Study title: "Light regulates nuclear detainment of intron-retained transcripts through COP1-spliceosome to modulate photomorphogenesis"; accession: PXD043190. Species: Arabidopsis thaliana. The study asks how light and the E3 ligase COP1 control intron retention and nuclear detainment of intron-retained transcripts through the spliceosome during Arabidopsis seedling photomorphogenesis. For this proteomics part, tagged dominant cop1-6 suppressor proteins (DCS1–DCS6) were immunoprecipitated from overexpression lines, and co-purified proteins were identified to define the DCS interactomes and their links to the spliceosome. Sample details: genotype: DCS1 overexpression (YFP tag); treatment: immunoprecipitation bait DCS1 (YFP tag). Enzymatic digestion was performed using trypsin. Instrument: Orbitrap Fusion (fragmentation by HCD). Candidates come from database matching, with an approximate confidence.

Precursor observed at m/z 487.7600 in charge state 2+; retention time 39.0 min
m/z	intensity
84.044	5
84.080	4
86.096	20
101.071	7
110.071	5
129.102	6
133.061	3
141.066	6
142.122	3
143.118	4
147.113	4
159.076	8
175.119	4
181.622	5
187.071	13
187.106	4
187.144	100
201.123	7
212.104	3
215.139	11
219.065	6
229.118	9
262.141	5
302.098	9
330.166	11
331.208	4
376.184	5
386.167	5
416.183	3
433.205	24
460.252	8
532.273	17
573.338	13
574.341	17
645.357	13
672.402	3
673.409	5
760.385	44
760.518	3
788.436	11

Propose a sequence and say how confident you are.
#1 TIDLVGNDK (very high, 99%)

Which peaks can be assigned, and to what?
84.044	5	none
84.080	4	imm. K-17
86.096	20	imm. L/I
101.071	7	none
110.071	5	none
129.102	6	y1-18
133.061	3	none
141.066	6	none
142.122	3	none
143.118	4	none
147.113	4	y1
159.076	8	none
175.119	4	none
181.622	5	none
187.071	13	none
187.106	4	none
187.144	100	a2
201.123	7	int. ID-28
212.104	3	none
215.139	11	b2
219.065	6	none
229.118	9	int. ID
262.141	5	y2
302.098	9	none
330.166	11	b3
331.208	4	none
376.184	5	y3
386.167	5	int. VGND
416.183	3	none
433.205	24	y4
460.252	8	none
532.273	17	y5
573.338	13	none
574.341	17	none
645.357	13	y6
672.402	3	none
673.409	5	none
760.385	44	y7
760.518	3	none
788.436	11	none

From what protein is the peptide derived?
DEAD-box ATP-dependent RNA helicase 7 (RH7, Q39189), residues 309 to 317; the same sequence is also encoded elsewhere (other genes: 2).

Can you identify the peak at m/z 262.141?
The peak at m/z 262.141 belongs to y2, i.e. the last 2 residues (DK), charge 1+.

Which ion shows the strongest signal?
It is a2 at m/z 187.144: the first 2 residues (TI), charge 1+, minus CO.

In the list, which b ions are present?
b2 and b3.